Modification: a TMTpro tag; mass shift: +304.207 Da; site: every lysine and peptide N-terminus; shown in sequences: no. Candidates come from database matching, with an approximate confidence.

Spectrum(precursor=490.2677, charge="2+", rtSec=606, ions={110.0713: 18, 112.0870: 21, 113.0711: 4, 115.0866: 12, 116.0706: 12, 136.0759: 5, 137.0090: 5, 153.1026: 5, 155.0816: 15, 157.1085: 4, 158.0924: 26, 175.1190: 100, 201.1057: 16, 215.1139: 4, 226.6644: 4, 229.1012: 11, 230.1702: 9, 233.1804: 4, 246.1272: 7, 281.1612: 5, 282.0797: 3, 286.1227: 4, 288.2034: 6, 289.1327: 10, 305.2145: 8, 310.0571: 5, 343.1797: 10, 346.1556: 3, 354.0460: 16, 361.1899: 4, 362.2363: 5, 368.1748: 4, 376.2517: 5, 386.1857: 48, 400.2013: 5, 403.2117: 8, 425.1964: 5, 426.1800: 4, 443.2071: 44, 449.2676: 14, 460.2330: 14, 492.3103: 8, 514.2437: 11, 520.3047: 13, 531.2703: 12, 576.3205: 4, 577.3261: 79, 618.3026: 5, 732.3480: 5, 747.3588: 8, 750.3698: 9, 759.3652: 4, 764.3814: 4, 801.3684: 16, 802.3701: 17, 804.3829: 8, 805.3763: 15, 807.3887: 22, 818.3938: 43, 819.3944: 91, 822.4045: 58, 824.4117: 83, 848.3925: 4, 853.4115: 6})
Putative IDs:
- GSAGPMR | 99%
PTMs: only the fixed ones
Elemental formula: C34[13C]7H71N11[15N]2O12S
Error: -3.4 ppm
Bond coverage: 5 of 6
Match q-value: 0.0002
Source protein: RNA-binding protein 39 (RBM39, Q14498)
Protein positions: 245-251
Taxon: Homo sapiens
Observed mass: 978.521 Da
Residues whose order the peaks leave open: P5-M6
Peak labels: 112.0870 (imm R-NH3); 157.1085 (y1-H2O); 158.0924 (y1-NH3); 175.1190 (y1); 286.1227 (internal GPM); 289.1327 (y2-NH3); 305.2145 (tag ion); 362.2363 (b1); 386.1857 (y3-NH3); 403.2117 (y3); 443.2071 (y4-NH3); 449.2676 (b2); 460.2330 (y4); 492.3103 (a3); 514.2437 (y5-NH3); 520.3047 (b3); 531.2703 (y5); 577.3261 (b4); 618.3026 (y6)

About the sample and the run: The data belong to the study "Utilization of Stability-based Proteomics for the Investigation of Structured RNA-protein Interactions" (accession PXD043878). The analysed material came from Homo sapiens. Sample conditions: strain: LNCaP; material: nuclear lysate. The sample was digested using trypsin. The instrument in this experiment was Orbitrap Exploris 480; ions were fragmented by HCD.